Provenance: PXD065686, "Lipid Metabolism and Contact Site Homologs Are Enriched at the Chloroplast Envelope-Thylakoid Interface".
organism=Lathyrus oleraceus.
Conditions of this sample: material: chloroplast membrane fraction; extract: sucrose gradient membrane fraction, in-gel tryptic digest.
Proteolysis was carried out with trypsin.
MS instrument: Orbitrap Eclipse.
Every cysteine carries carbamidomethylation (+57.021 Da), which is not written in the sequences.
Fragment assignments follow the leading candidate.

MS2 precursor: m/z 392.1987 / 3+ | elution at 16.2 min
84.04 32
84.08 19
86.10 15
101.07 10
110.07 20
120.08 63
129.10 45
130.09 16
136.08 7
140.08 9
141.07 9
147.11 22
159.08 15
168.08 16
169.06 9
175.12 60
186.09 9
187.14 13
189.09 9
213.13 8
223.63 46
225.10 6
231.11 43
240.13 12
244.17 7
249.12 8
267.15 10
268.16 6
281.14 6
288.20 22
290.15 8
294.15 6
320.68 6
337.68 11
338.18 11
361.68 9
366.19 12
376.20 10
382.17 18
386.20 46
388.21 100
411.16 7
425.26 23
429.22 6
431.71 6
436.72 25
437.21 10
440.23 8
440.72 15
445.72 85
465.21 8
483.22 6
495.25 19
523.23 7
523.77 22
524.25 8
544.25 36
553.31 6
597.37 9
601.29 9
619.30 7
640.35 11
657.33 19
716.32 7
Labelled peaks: y1 +R = 175.12, y2 +D = 290.15, y3^2 +R = 223.63, y4^2 +D = 281.14, y5^2 +L = 337.68, y6^2 +T = 388.21, y7^2 +D = 445.72, y8^2 +V = 495.25, y9^2 +G = 523.77, y3-NH3 = 429.22, y4-NH3 = 544.25, y5-NH3 = 657.33, y7-H2O^2 = 436.72, y7-NH3^2 = 437.21, b2-H2O = 168.08, b2-NH3 = 169.06, b3-H2O = 267.15, b4-H2O = 382.17, b5-H2O = 483.22, a1 = 101.07, p-H2O^3 = 386.20, immonium Q-NH3 = 84.04, immonium L/I = 86.10
Leading candidate: QGVDTLDRDR
How sure: 0.99
Other possibilities: -
Modifications: none
Share of listed intensity explained: 53%
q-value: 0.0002
From protein: DEAD-box ATP-dependent RNA helicase 3 (KIW84_064259, A0A9D4WDV2)
Organism: Pisum sativum